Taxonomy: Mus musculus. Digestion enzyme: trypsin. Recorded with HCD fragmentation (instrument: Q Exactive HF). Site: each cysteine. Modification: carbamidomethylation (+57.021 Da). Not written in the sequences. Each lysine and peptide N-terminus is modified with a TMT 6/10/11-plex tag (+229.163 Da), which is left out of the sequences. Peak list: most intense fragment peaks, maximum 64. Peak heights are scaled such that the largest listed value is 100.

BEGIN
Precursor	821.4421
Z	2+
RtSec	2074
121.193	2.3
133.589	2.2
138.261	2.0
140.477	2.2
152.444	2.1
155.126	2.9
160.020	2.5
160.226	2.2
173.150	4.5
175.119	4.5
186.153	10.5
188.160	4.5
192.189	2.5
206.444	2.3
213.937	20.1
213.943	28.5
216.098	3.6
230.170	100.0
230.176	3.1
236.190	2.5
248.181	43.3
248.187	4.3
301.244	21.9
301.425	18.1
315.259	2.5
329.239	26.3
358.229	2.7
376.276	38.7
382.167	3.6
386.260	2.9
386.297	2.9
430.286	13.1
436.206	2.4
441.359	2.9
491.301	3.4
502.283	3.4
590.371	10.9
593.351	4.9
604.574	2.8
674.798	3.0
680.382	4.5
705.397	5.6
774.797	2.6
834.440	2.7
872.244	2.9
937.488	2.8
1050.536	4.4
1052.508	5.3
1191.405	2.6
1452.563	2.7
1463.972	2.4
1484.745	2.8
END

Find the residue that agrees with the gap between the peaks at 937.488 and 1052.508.
The peaks are 115.020 apart, matching aspartate (D) with residue mass 115.027.

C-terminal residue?
Lysine (K)

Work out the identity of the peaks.
230.170: cleaved tag | 301.244: a1 | 329.239: b1 | 376.276: y1 | 430.286: b2 | 491.301: y2 | 590.371: y3 | 593.351: b3 | 680.382: b4 | 705.397: y4 | 834.440: y5 | 937.488: b6 | 1052.508: b7

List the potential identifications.
VTYSQEDVDK
P(correct): 0.99
Competing matches: none close

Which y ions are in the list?
y1, y2, y3, y4 and y5.

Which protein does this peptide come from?
Cytosolic phospholipase A2 beta (Pla2g4b, P0C871), residues 737 to 746; the same sequence is also encoded elsewhere (other genes: 1).

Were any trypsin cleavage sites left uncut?
Missed sites: 0.